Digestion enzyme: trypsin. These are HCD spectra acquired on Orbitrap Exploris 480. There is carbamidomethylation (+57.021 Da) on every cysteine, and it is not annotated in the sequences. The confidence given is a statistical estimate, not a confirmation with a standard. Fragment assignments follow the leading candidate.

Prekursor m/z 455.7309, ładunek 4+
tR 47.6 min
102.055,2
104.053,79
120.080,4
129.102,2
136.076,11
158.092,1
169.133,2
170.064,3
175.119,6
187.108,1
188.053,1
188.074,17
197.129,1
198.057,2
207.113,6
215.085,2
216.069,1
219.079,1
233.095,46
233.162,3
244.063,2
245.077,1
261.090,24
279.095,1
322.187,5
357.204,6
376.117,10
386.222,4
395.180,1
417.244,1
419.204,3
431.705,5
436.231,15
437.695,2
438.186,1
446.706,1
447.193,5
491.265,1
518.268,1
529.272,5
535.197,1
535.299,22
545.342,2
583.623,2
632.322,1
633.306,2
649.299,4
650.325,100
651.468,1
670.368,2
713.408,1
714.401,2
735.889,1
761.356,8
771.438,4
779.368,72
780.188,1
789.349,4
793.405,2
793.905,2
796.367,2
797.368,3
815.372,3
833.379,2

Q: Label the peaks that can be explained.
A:
y1	175.119
y3	417.244
y4	545.342
y6	771.438
y6^2	386.222
y11^2	670.368
y12^2	735.889
y13^2	793.405
y13^3	529.272
y14^3	583.623
y1-NH3	158.092
a2	207.113
Imm-E	102.055
Imm-M	104.053
Imm-Y	136.076
y13^2 iso1	793.905

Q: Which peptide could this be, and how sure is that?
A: AYDMSRPVEPEKLER
Chance of being right: 0.99
Probable co-eluting peptide: MEDVNFR, 2+, precursor 455.71. Ions: b2 261.090, y2 322.187, b3 376.117, y3 436.231, y4 535.299, y5 650.325, y6 779.368